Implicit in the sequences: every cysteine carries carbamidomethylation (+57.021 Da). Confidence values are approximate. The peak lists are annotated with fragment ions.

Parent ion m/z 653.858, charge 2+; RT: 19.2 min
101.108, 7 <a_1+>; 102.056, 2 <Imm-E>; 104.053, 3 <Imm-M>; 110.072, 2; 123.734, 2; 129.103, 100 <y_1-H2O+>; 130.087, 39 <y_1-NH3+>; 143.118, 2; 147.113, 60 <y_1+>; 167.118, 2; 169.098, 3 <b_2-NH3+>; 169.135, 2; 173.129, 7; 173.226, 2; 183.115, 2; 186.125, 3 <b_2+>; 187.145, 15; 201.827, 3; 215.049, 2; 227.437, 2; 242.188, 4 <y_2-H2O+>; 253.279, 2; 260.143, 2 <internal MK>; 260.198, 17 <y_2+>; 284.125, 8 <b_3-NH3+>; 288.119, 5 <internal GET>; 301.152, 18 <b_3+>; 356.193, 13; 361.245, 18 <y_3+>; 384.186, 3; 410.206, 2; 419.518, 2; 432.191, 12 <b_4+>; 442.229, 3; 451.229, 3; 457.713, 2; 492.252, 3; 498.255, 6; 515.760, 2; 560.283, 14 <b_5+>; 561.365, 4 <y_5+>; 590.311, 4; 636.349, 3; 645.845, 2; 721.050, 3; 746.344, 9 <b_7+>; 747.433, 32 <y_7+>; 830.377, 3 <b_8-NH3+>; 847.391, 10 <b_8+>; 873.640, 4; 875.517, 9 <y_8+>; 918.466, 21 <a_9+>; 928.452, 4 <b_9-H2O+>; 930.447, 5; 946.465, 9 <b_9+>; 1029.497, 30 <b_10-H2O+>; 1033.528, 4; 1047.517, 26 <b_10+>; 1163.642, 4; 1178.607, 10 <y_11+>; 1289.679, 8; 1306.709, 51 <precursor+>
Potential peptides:
1. KGDMKGETVTIK, 99%
Modified residues: none
Calculated monoisotopic mass: 1305.6962 Da
Matched intensity: 82%
Backbone bonds with an ion: 10 of 11
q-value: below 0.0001
Protein: Maltodextrin-binding protein (HMPREF9195_02129, A0AA87NKD9)
Neutral mass: 1305.701 Da

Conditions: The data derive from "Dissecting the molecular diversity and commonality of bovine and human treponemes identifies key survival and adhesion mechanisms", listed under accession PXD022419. Experimental condition: material: cell pellet. The peptides result from digestion with trypsin. Instrument = Q Exactive.